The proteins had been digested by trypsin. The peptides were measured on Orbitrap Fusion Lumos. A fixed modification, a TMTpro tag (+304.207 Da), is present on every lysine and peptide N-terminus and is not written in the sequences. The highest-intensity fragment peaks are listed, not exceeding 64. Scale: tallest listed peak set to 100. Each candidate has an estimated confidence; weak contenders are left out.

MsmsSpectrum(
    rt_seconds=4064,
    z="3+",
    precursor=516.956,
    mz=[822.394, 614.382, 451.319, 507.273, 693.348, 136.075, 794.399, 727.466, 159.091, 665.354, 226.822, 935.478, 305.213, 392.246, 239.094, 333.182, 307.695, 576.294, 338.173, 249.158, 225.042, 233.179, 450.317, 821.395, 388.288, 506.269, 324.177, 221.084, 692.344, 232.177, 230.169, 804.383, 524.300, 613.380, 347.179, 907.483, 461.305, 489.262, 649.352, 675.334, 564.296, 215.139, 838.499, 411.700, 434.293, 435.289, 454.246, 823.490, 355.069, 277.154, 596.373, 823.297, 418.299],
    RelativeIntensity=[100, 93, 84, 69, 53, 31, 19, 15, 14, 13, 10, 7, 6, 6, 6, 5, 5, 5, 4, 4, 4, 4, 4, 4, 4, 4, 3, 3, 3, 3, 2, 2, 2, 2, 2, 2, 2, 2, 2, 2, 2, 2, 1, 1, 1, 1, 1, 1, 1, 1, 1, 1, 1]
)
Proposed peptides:
1. SDWEIYK - 0.99
Mods: only the fixed ones; Elemental formula: C60[13C]14H111N11[15N]4O20; Theoretical neutral mass: 1547.8481 Da; Share of listed intensity explained: 85%; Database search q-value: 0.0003; Residues the ladder does not order: none
Labelled peaks: 451.32 -> y1; 614.38 -> y2; 307.70 -> y2++; 727.47 -> y3; 392.25 -> b1; 507.27 -> b2; 693.35 -> b3; 822.39 -> b4; 935.48 -> b5; 434.29 -> y1-NH3; 596.37 -> y2-H2O; 838.50 -> y4-H2O; 489.26 -> b2-H2O; 675.33 -> b3-H2O; 804.38 -> b4-H2O; 665.35 -> a3; 794.40 -> a4; 907.48 -> a5; 249.16 -> int. IY-CO; 277.15 -> int. IY; 136.08 -> immonium Y; 159.09 -> immonium W; 305.21 -> cleaved tag